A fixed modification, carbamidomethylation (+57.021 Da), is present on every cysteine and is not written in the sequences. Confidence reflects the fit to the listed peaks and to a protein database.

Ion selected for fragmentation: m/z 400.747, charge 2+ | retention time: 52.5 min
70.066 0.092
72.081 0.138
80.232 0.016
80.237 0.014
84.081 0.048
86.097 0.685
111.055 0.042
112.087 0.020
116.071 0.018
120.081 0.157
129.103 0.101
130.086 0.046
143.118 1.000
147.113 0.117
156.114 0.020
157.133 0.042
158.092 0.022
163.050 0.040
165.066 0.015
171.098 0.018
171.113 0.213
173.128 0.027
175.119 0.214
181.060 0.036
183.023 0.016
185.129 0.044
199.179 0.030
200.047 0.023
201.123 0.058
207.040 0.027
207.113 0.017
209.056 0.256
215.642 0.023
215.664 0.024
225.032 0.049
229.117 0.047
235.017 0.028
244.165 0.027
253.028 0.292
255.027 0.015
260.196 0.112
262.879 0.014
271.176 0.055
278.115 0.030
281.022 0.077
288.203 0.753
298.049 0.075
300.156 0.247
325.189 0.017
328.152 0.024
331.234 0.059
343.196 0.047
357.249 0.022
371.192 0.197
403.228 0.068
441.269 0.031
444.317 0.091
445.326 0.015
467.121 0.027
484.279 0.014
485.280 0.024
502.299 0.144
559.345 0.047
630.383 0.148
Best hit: GLADLAIK 99%
Elemental formula: C36H65N9O11
Share of listed intensity explained: 48%
Bonds covered: 6 of 7
Ions assigned: 84.081 (Imm-K-NH3), 86.097 (Imm-L/I), 129.103 (y1-H2O+), 130.086 (y1-NH3+), 143.118 (a2+), 147.113 (y1+), 171.113 (b2+), 260.196 (y2+), 300.156 (int. LAD), 331.234 (y3+), 371.192 (int. ADLA), 444.317 (y4+), 559.345 (y5+), 630.383 (y6+)

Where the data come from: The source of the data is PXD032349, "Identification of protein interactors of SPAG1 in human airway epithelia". The sample was sourced from Homo sapiens. The proteins had been digested by trypsin. These are HCD spectra acquired on Q Exactive HF.